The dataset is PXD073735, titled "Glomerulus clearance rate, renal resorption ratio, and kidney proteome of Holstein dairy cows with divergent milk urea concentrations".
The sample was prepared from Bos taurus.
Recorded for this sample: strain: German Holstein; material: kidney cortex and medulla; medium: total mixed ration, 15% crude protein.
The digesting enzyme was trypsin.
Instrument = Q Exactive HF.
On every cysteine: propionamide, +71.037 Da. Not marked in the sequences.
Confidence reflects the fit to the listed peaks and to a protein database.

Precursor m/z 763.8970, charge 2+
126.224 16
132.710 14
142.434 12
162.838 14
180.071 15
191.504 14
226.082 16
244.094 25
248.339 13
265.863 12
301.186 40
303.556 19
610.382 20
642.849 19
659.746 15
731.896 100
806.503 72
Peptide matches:
1) NESDM(+15.99)KPVPIVGPK (90%)
Modified residues: oxidation on M5
Calculated monoisotopic mass: 1525.7810 Da
Precursor mass error: -1.0 ppm
Cleavages seen: 4 of 13
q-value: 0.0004
Taxon: Bos taurus
Neutral mass: 1525.779 Da
Annotated peaks:
301.186,y3+
610.382,y6+
806.503,y8+
244.094,b2+
226.082,b2-H2O+
731.896,p-CH4SO++